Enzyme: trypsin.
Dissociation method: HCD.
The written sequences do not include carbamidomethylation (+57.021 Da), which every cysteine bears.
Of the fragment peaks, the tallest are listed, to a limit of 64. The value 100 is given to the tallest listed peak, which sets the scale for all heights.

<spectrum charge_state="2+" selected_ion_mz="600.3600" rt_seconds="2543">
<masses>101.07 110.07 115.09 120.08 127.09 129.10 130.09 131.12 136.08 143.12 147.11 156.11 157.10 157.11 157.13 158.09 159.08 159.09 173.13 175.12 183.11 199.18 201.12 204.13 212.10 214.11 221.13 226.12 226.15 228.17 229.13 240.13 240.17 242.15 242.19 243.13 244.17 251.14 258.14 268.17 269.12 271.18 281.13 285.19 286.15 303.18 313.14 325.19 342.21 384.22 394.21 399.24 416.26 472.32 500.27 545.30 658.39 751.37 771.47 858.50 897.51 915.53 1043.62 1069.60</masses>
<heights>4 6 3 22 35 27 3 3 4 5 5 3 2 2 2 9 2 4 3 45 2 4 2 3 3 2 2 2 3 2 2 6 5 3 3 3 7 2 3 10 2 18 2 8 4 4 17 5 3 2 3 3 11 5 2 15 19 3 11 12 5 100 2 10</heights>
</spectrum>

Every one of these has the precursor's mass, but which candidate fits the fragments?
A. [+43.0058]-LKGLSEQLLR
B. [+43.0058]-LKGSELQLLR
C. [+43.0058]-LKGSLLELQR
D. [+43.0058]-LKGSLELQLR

Candidate C.

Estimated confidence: 99%
Fragment ions: 175.12 [y1+]; 303.18 [y2+]; 416.26 [y3+]; 545.30 [y4+]; 658.39 [y5+]; 771.47 [y6+]; 858.50 [y7+]; 915.53 [y8+]; 1043.62 [y9+]; 157.10 [b1+]; 285.19 [b2+]; 342.21 [b3+]; 157.11 [y1-H2O+]; 158.09 [y1-NH3+]; 286.15 [y2-NH3+]; 399.24 [y3-NH3+]; 897.51 [y8-H2O+]; 268.17 [b2-NH3+]; 325.19 [b3-NH3+]; 129.10 [a1+]; 173.13 [int. SL-CO]; 183.11 [int. SL-H2O]; 201.12 [int. SL]; 240.13 [int. GSL-H2O]; 242.15 [int. LQ]; 243.13 [int. LE]; 258.14 [int. GSL]; 101.07 [imm Q]